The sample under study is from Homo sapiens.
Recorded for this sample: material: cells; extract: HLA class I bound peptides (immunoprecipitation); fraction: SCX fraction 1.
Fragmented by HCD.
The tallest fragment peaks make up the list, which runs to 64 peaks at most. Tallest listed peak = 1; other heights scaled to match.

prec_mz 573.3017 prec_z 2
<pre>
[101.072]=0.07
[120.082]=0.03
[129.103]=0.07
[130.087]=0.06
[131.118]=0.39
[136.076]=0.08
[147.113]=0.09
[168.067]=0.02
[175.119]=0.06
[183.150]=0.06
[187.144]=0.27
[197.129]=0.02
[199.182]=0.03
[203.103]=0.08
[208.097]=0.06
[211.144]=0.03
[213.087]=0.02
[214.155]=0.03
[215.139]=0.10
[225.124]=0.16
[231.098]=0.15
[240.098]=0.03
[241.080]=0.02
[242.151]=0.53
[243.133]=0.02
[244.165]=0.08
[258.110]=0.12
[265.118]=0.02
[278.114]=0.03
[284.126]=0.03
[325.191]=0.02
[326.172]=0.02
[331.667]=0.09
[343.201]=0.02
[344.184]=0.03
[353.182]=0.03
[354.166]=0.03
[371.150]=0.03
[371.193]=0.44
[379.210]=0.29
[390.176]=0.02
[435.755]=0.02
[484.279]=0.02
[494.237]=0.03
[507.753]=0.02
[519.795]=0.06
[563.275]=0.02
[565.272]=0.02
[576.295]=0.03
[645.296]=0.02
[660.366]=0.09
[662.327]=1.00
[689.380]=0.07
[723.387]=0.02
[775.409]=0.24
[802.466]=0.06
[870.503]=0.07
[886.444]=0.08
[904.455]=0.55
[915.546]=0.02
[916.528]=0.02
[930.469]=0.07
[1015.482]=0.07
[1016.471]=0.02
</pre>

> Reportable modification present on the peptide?
Yes, it bears deamidation on Q3.

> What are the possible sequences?
LQQ[+0.9840]LPADFGR
Assignment confidence: 0.99
Other possibilities: nothing close

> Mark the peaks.
Imm-Q at 101.072 | Imm-F at 120.082 | y1 at 175.119 | int LP-CO at 183.150 | int LP at 211.144 | a2 at 214.155 | int Q[+0.9840]L-CO at 215.139 | b2-NH3 at 225.124 | b2 at 242.151 | int Q[+0.9840]L at 243.133 | int QQ[+0.9840] at 258.110 | int PAD at 284.126 | y6^2 at 331.667 | a3 at 343.201 | b3-H2O at 353.182 | b3-NH3 at 354.166 | b3 at 371.193 | y3 at 379.210 | b4 at 484.279 | y4 at 494.237 | y9-H2O^2 at 507.753 | y5 at 565.272 | y6-NH3 at 645.296 | y6 at 662.327 | y7 at 775.409 | y8-H2O at 886.444 | y8 at 904.455 | y9-NH3 at 1015.482

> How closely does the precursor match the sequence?
From the calculated m/z, 573.3011, an error of +1.0 ppm follows.

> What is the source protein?
Leucine-rich repeat-containing protein 59 (LRRC59, Q96AG4), residues 74 to 83.

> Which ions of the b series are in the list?
b2, b3 and b4.